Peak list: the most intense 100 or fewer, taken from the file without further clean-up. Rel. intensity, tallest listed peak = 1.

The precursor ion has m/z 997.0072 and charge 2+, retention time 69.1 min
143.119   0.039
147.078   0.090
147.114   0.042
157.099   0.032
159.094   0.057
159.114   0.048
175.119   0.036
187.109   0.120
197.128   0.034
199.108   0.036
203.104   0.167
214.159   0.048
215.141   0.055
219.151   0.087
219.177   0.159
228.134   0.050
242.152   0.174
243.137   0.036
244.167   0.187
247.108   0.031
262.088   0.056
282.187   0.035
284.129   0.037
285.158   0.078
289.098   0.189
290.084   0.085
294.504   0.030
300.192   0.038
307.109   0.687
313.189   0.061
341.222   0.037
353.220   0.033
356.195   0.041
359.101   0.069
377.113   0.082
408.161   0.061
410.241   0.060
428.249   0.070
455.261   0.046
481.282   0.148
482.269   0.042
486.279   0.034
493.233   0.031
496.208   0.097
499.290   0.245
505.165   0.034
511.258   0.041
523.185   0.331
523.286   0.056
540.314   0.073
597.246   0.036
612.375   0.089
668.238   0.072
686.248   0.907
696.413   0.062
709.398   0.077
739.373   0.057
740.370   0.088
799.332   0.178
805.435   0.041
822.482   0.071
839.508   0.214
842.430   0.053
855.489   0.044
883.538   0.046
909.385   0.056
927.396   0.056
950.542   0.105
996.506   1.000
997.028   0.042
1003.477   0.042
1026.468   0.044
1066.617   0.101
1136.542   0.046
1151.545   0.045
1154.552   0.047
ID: SVLQAINLQVQIYN[Deamidated]TC[Carbamidomethyl]Q (99%)
Elemental formula: C86H141N23O29S | Monoisotopic mass: 1991.9986 Da | Bonds covered: 14 of 16 | Source protein: Laminin subunit beta-2 (LAMB2, P55268) | Organism: Homo sapiens | Measured neutral mass: 1992.000 Da | Residues whose order the peaks leave open: S1-V2, N7-L8
Matched peaks:
147.078  y1
159.114  a2
187.109  b2
214.159  internal LQ-CO
228.134  internal IN
242.152  internal LQ
262.088  internal TC[Carbamidomethyl]
282.187  b3-H2O
289.098  y2-H2O
290.084  y2-NH3
300.192  b3
307.109  y2
313.189  internal LQA
341.222  internal VLQ
356.195  internal NLQ
377.113  internal N[Deamidated]TC[Carbamidomethyl]
408.161  y3
410.241  b4-H2O
428.249  b4
455.261  internal NLQV
481.282  b5-H2O
482.269  b5-NH3
493.233  internal IYN[Deamidated]T
499.290  b5
505.165  y4-H2O
523.185  y4
612.375  b6
668.238  y5-H2O
686.248  y5
709.398  b7-NH3
799.332  y6
822.482  b8-NH3
839.508  b8
909.385  y7-H2O
927.396  y7
950.542  b9-NH3
1026.468  y8
1066.617  b10

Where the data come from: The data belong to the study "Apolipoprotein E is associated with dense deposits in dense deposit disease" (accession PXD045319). The sample comes from Homo sapiens. Conditions of this sample: material: laser-microdissected glomeruli (FFPE kidney biopsy); clinical group: dense deposit disease. The peptides result from digestion with trypsin.